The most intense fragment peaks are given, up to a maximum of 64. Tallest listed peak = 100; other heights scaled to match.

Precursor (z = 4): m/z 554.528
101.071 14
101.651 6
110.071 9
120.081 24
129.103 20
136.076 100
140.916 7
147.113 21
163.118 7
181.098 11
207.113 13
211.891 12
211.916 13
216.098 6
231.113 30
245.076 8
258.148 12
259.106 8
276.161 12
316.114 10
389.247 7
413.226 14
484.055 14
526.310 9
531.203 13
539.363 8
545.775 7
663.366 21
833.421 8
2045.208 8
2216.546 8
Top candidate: NTDEALLAYQNGYVHLHTR (0.90)
Monoisotopic mass: 2214.0818 Da | Share of listed intensity explained: 50% | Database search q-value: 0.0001 | Species: Bacillus subtilis | Order not fixed by the main ion series: N1-T2, D3-A5, L6-V14, T18-R19
Fragment annotation:
101.071 14 imm(Q)
101.651 6 none
110.071 9 imm(H)
120.081 24 none
129.103 20 none
136.076 100 imm(Y)
140.916 7 none
147.113 21 none
163.118 7 none
181.098 11 none
207.113 13 y3^2
211.891 12 none
211.916 13 none
216.098 6 b2
231.113 30 none
245.076 8 int(DE)
258.148 12 none
259.106 8 none
276.161 12 y2
316.114 10 int(DEA)
389.247 7 none
413.226 14 y3
484.055 14 none
526.310 9 y4
531.203 13 b5
539.363 8 none
545.775 7 none
663.366 21 y5
833.421 8 none
2045.208 8 none
2216.546 8 none

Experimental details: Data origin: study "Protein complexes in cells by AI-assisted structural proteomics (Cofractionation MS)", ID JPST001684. Species of origin: Bacillus subtilis subsp. subtilis str. 168. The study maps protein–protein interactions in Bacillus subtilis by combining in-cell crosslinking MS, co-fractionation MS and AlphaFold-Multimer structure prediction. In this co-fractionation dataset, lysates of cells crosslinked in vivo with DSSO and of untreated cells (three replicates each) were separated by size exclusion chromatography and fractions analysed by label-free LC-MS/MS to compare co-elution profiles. Experimental condition: strain: 168. The enzyme used for digestion was trypsin. The mass spectrometer used for acquisition was Q Exactive.